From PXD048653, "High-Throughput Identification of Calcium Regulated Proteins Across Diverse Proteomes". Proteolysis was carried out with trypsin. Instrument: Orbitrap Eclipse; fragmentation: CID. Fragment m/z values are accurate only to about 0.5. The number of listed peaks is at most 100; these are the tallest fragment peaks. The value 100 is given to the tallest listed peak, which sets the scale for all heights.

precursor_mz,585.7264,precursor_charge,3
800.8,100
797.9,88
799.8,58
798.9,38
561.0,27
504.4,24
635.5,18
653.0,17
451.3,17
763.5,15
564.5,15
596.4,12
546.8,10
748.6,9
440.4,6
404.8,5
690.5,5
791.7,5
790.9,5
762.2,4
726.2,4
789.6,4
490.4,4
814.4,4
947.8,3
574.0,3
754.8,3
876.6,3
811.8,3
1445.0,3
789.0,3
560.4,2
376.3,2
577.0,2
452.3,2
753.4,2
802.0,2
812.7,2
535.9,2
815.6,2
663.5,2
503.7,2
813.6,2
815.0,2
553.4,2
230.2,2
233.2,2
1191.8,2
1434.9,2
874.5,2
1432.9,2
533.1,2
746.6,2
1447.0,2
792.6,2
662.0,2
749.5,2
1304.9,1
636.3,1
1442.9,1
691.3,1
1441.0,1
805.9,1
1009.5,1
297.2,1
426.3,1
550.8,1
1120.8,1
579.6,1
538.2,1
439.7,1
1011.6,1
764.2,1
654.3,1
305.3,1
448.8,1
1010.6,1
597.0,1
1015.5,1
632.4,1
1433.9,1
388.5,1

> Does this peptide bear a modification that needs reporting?
Yes, list a TMTpro tag on the N-terminus, a TMTpro tag on K2 and a TMTpro tag on K8.

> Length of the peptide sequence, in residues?
Number of residues: 8.

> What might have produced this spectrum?
[TMTpro]-AK[TMTpro]AQIALK[TMTpro]
Estimated probability: 99%
Alternative assignments: none

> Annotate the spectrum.
561.0 b5^2, 504.4 b4^2, 635.5 y3, 653.0 b7^2, 451.3 y1, 564.5 y2, 596.4 b6^2, 748.6 y4, 440.4 b3^2, 404.8 b2^2, 690.5 y7^2, 947.8 y6, 876.6 y5, 376.3 b1, 452.3 y1+i, 1191.8 b6, 749.5 y4+i, 1304.9 b7, 636.3 y3+i, 1120.8 b5

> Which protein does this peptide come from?
Malate dehydrogenase, cytoplasmic (MDH1, P40925), residues 163 to 170.

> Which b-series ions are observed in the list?
b1, b2, b3, b4, b5, b6 and b7.